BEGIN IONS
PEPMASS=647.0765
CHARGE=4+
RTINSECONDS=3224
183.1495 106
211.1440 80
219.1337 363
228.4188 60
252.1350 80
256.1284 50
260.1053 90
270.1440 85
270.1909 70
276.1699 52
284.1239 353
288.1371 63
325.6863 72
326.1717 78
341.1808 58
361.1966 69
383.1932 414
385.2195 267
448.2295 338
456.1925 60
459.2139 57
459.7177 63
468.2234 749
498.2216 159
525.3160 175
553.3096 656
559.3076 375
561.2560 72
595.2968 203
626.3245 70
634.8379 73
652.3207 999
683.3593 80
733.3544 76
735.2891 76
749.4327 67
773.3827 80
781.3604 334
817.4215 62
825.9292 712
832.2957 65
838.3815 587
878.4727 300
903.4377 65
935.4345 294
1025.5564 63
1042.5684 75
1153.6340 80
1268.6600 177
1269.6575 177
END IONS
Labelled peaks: 183.1495 internal PL-CO, 211.1440 internal PL, 270.1909 b(2)+, 276.1699 internal FK, 284.1239 internal DPA, 325.6863 b(6)++, 326.1717 internal PVE, 341.1808 internal KDP, 361.1966 y(2)+, 383.1932 internal DPLG, 385.2195 b(3)+, 448.2295 y(3)+, 459.2139 y(8)-H2O++, 459.7177 y(8)-H2O++ 13C, 468.2234 y(8)++, 525.3160 a(5)+, 553.3096 b(5)+, 595.2968 y(4)+, 626.3245 b(11)-NH3++, 634.8379 b(11)++, 652.3207 y(5)+, 683.3593 b(12)++, 749.4327 b(7)+, 781.3604 y(6)+, 817.4215 b(15)-NH3++, 825.9292 b(15)++, 838.3815 y(7)+, 878.4727 b(8)+, 935.4345 y(8)+, 1153.6340 b(10)+, 1268.6600 b(11)+, 1269.6575 b(11)+ 13C
Call: LRDPAPVEFKDPLGDPGEGFSWR
Confidence: high
Formula: C118H173N31O35
Monoisotopic mass: 2584.2710 Da
Precursor error: +2.3 ppm
Explained intensity: 80%
Bonds covered: 16 of 22
Taxon: Caulobacter vibrioides
Precursor neutral mass: 2584.277 Da

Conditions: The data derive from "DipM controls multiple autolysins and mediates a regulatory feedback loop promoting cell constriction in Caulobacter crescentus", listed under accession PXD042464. The origin of the sample is Caulobacter vibrioides. Conditions of this sample: strain: NA1000 derivative; material: cells; extract: anti-FLAG co-immunoprecipitation after formaldehyde crosslinking. Digestion protease: trypsin. Fragment spectra were generated by HCD and measured on Q Exactive Plus.